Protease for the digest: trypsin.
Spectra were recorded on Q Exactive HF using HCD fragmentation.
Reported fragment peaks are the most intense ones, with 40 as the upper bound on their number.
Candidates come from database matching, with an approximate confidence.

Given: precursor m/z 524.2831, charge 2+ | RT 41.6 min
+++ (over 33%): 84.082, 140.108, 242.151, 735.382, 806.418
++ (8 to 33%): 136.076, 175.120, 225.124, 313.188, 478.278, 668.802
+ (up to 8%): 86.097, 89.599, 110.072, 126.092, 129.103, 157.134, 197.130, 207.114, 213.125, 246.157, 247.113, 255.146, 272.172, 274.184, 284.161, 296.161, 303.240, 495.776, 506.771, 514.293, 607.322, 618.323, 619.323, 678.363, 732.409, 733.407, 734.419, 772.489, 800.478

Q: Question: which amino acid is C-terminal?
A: R (arginine).

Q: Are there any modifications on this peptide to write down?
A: Affirmative: propionylation on K2.

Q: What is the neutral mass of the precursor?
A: By the relation M = (m/z − 1.00728) × 2, M is 1046.552 Da.

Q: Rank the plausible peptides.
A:
1. GK[Propionyl]AGAEGFVR | fairly high, 90%

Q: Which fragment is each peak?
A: 806.418 -> y_8, 735.382 -> y_7, 242.151 -> b_2, 313.188 -> b_3, 175.120 -> y_1, 478.278 -> y_4, 225.124 -> b_2-NH3, 607.322 -> y_5, 678.363 -> y_6, 296.161 -> b_3-NH3, 495.776 -> y_9 2+

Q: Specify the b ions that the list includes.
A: b2 and b3.

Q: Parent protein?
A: Protein HTATIP2 (HTATIP2, Q9BUP3), residues 97 to 106.